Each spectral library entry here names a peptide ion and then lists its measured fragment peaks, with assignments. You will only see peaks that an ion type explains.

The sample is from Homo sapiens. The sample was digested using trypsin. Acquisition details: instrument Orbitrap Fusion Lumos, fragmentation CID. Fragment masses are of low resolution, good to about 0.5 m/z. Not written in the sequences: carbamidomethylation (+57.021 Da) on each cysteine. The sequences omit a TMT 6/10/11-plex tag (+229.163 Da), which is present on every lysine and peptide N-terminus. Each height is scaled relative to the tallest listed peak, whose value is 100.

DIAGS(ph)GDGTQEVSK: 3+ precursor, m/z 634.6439
376.33 <41> <y1>; 377.33 <2> <y1+i>; 410.37 <4> <y5^2>; 463.28 <87> <y2>; 464.22 <8> <y2+i>
489.31 <2> <y7^2>; 529.24 <5> <b3>; 533.24 <10> <b9-18^2>; 542.25 <3> <b9^2>; 557.29 <6> <b10-98^2>
562.38 <38> <y3>; 609.82 <4> <y10-98^2>; 621.74 <20> <b11-98^2>; 661.88 <24> <b11-18^2>; 670.85 <100> <b11^2>
691.30 <12> <y4>; 711.34 <14> <b12-18^2>; 714.74 <11> <b13-98^2>; 720.27 <82> <b12^2>; 754.86 <14> <b13-18^2>
763.77 <25> <b13^2>; 925.24 <4> <b7>; 1083.31 <4> <b9>; 1211.53 <3> <b10>
Chance of being right: 0.98